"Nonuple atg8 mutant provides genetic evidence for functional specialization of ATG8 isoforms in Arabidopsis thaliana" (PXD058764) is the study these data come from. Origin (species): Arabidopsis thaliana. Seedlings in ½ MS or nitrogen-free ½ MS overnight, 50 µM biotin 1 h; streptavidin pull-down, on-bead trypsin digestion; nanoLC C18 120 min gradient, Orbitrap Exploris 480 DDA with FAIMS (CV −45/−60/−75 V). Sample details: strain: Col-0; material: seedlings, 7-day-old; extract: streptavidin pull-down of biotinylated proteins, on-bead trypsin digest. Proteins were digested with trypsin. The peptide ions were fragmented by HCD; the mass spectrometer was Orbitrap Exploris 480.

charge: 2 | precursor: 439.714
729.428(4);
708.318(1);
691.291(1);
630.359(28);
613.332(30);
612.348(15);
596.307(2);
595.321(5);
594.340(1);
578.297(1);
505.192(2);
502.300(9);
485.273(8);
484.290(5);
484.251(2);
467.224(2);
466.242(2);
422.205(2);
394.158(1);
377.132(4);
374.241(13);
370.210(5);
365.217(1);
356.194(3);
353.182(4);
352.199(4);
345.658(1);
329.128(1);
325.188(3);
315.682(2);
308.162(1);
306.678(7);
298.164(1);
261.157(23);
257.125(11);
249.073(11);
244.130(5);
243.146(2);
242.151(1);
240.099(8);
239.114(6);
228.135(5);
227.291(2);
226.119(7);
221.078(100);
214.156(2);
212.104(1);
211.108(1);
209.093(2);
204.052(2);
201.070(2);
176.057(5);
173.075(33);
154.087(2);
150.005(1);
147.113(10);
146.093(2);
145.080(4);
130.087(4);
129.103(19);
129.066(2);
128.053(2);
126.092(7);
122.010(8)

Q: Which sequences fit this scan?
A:
* C[Methylthio]VQQINK (firm)

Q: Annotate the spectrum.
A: 221.078 a2, 613.332 y5-NH3, 630.359 y5, 261.157 y2, 129.103 y1-H2O, 374.241 y3, 249.073 b2, 257.125 int(QQ), 147.113 y1, 502.300 y4, 122.010 a1, 485.273 y4-NH3, 228.135 int(VQ), 244.130 y2-NH3, 484.290 y4-H2O, 370.210 int(QQI), 729.428 y6, 130.087 y1-NH3, 377.132 b3, 356.194 int(VQQ), 243.146 y2-H2O, 484.251 int(QQIN), 505.192 b4, 214.156 int(QI-CO), 315.682 y5++, 365.217 y6++, 242.151 int(QI)

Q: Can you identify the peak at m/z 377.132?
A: m/z 377.132 = b3; the first 3 residues (CVQ), charge 1+.